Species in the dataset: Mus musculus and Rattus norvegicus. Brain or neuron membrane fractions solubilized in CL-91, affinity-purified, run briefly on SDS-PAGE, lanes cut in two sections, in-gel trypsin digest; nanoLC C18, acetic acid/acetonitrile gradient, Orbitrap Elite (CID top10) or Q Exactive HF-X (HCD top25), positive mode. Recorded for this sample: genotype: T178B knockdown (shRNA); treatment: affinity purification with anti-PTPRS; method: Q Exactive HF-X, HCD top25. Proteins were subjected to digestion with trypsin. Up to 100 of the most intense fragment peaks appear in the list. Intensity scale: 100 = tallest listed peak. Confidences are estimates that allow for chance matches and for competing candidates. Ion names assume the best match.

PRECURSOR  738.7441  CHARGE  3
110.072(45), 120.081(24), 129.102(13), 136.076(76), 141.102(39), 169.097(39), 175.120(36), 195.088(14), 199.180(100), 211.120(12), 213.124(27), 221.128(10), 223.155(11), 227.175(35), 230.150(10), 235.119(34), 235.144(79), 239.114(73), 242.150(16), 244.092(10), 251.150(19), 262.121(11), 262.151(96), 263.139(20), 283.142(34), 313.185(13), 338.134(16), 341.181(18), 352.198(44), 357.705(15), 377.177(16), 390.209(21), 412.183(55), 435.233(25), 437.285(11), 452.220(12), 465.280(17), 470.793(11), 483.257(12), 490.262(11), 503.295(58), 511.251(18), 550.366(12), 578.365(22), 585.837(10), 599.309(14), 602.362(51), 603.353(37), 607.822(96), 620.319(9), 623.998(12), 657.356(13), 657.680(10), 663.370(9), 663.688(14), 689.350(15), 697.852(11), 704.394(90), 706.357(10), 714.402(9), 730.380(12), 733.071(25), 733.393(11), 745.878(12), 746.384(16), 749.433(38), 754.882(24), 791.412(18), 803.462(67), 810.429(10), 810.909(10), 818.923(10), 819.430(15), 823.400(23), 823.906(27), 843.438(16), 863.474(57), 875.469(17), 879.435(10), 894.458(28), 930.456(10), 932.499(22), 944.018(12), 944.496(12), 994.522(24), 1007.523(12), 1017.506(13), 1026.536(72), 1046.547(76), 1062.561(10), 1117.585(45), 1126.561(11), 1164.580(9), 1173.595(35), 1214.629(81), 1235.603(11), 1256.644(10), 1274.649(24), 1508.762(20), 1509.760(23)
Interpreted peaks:
175.120  y1+
390.209  y3+
503.295  y4+
602.362  y5+
749.433  y6+
863.474  y7+
1026.536  y8+
1173.595  y9+
1274.649  y10+
706.357  y11++
1508.762  y12+
754.882  y12++
818.923  y13++
875.469  y14++
944.018  y15++
994.522  y16++
227.175  b2+
465.280  b4+
578.365  b5+
470.793  b8++
733.393  b12++
1256.644  y10-H2O+
697.852  y11-NH3++
745.878  y12-H2O++
746.384  y12-NH3++
810.429  y13-NH3++
585.837  b10-H2O++
199.180  a2+
437.285  a4+
733.071  precursor-NH3+++
352.198  internal-ITH
412.183  internal-TFY
110.072  H immonium
120.081  F immonium
136.076  Y immonium
819.430  y13++ M+1
1509.760  y12+ M+1
Top hit: LITHLKPHTFYNFVLTNR
Confidence: very high
Runners-up: n/a
Elemental formula: C105H160N28O25; Theoretical neutral mass: 2213.2109 Da; Mass error: -0.2 ppm; Intensity explained: 41%; Backbone bonds with an ion: 15 of 17; Observed mass: 2213.210 Da
Probable second peptide in the scan: VYPANEVTLLDSR, charge 2, m/z 738.89; its peaks: y2+ 262.151, b2+ 263.139, y3+ 377.177, y4+ 490.262, y6+ 704.394, y7+ 803.462, y8+ 932.499, y9+ 1046.547, y10+ 1117.585, y11+ 1214.629